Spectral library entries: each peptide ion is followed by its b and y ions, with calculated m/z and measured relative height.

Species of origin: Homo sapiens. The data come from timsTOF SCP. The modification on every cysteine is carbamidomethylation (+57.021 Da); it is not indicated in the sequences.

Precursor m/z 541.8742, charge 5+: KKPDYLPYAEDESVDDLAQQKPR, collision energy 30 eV
1256.6593:6.8 "y11"
1169.6273:17.7 "y10"
1076.5775:3.1 "b9"
1070.5590:29.2 "y9"
1005.5404:3.7 "b8"
955.5320:9.9 "y8"
842.4771:4.4 "b7"
840.5050:39.5 "y7"
768.8645:17.3 "b13^2"
750.8681:17.3 "y13^2"
745.4243:24.5 "b6"
727.4210:100.0 "y6"
725.3484:19.4 "b12^2"
693.3546:21.1 "y12^2"
660.8271:22.8 "b11^2"
656.3839:36.1 "y5"
632.3402:20.8 "b5"
628.8333:22.8 "y11^2"
603.3137:21.1 "b10^2"
585.3173:32.6 "y10^2"
538.7924:13.9 "b9^2"
535.7831:52.1 "y9^2"
528.3253:59.2 "y4"
503.2738:6.8 "b8^2"
478.2696:23.8 "y8^2"
421.7422:26.2 "b7^2"
420.7561:44.6 "y7^2"
400.2667:57.1 "y3"
373.2158:23.5 "b6^2"
364.2141:23.5 "y6^2"
354.2500:31.6 "b3"
328.6956:22.4 "y5^2"
272.1717:43.5 "y2"
257.1972:32.6 "b2"

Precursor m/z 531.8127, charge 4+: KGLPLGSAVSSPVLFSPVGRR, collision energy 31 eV
998.5706:13.4 "y20^2"
931.5472:24.1 "y8"
910.5356:17.7 "b10"
823.5036:10.7 "b9"
819.4667:13.4 "b17^2"
818.4631:27.3 "y7"
808.4493:17.1 "y16^2"
724.4352:27.3 "b8"
700.9041:23.0 "y13^2"
671.3947:51.9 "y6"
653.8901:27.8 "b14^2"
653.3981:19.8 "b7"
651.3699:55.1 "y12^2"
607.8538:35.8 "y11^2"
584.3627:35.8 "y5"
566.3661:36.9 "b6"
564.3378:76.5 "y10^2"
515.8115:51.9 "y9^2"
509.3446:30.0 "b5"
487.3099:28.9 "y4"
466.2773:100.0 "y8^2"
409.7352:49.7 "y7^2"
396.2605:26.2 "b4"
362.7213:54.0 "b8^2"
336.2010:47.1 "y6^2"
327.2027:25.7 "b7^2"
299.2078:48.7 "b3"

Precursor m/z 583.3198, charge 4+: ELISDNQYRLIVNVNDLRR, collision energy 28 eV
944.5110:40.3 "y15^2"
886.9976:88.9 "y14^2"
886.4854:45.8 "y7"
673.3740:59.7 "y5"
672.3199:94.4 "b6"
606.3646:30.6 "y10^2"
549.8226:95.8 "y9^2"
493.2805:79.2 "y8^2"
243.1339:100.0 "b2"

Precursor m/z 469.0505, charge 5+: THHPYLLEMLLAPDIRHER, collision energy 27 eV
991.4996:6.1 "b8"
825.4326:16.7 "y6"
749.3729:30.6 "b6"
636.2889:40.0 "b5"
618.3157:34.4 "b10^2"
553.8069:37.8 "y9^2"
497.2649:30.0 "y8^2"
496.2534:58.9 "b8^2"
461.7463:38.3 "y7^2"
441.2205:20.6 "y3"
431.7321:32.2 "b7^2"
376.1728:25.6 "b3"
355.7065:100.0 "y5^2"